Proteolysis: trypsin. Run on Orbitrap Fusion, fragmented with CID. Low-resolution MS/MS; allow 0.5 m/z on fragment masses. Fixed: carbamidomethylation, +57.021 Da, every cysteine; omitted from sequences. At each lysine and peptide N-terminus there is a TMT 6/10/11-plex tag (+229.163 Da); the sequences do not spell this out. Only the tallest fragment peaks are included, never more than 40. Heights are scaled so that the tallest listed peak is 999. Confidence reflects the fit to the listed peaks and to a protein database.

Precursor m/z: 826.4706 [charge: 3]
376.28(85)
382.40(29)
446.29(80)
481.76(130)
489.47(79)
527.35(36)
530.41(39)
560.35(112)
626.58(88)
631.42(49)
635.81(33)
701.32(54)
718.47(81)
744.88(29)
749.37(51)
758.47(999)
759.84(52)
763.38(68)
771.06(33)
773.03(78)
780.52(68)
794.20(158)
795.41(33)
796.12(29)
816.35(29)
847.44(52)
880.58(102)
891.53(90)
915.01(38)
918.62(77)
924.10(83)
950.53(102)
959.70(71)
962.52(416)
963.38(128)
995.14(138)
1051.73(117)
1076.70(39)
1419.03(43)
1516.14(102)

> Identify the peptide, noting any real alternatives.
VVVVHQAPPGGMSAAESAALK
Posterior probability: 99%

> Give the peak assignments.
  758.47 y14 2+
  962.52 b7
  794.20 y15 2+
  995.14 b19 2+
  481.76 b7 2+
  963.38 b7 iso1
  1051.73 b20 2+
  560.35 y3
  950.53 b18-H2O 2+
  880.58 b16 2+
  891.53 b6
  626.58 b4
  376.28 y1
  924.10 b17 2+
  718.47 y5
  446.29 b6 2+
  489.47 y2
  918.62 y7
  959.70 b18 2+
  780.52 b14 2+
  763.38 b5
  847.44 y6
  749.37 y14-H2O 2+
  631.42 y4
  530.41 b8 2+
  1076.70 y9
  915.01 b17-H2O 2+
  527.35 b3
  635.81 b11 2+
  382.40 b5 2+
  744.88 b13 2+

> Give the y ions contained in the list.
y1, y2, y3, y4, y5, y6, y7, y9, y14 and y15.